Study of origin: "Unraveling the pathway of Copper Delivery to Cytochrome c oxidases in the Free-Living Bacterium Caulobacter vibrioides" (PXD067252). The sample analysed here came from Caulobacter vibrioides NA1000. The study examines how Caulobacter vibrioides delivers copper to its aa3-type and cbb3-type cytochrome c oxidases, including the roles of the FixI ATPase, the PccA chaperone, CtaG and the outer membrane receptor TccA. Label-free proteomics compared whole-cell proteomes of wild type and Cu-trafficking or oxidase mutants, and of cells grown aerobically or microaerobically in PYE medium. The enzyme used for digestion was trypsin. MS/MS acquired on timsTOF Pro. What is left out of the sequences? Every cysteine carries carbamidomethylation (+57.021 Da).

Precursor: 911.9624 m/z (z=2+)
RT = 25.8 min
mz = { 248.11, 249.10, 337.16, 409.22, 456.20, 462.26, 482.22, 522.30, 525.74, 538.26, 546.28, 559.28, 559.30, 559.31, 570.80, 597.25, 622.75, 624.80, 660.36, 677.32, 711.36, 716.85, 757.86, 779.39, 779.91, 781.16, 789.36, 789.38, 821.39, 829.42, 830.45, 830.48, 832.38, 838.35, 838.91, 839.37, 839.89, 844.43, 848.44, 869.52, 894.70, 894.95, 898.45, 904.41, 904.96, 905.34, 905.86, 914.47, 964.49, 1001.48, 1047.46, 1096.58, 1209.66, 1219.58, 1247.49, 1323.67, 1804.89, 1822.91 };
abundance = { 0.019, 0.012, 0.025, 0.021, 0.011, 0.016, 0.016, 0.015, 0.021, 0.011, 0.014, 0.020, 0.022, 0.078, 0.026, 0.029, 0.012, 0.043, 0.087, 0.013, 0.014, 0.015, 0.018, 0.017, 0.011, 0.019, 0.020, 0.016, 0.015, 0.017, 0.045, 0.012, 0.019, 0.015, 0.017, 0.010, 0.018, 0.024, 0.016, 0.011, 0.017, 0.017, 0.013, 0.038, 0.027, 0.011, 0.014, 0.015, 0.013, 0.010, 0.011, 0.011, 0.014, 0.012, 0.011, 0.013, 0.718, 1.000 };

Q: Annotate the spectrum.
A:
y4: 462.26
y5: 559.31
y6: 660.36
y8: 830.45
y10: 1096.58
y11: 1209.66
y12: 1323.67
y14(2+): 779.39
b3: 337.16
b9(2+): 525.74
b14(2+): 789.36
b15(2+): 838.91
b2-NH3: 249.10
b4-H2O: 482.22
b5-NH3: 597.25
b7-NH3: 839.37
p: 1822.91

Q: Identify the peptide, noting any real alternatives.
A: QHAYNLEHGITPESVK (secure, 99%)

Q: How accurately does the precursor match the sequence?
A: Theoretical m/z 911.9578; mass error +5.1 ppm.

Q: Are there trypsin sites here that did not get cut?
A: No site was missed.

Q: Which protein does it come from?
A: UvrABC system protein B (uvrB, A0A0H3CCA9), residues 621 to 636.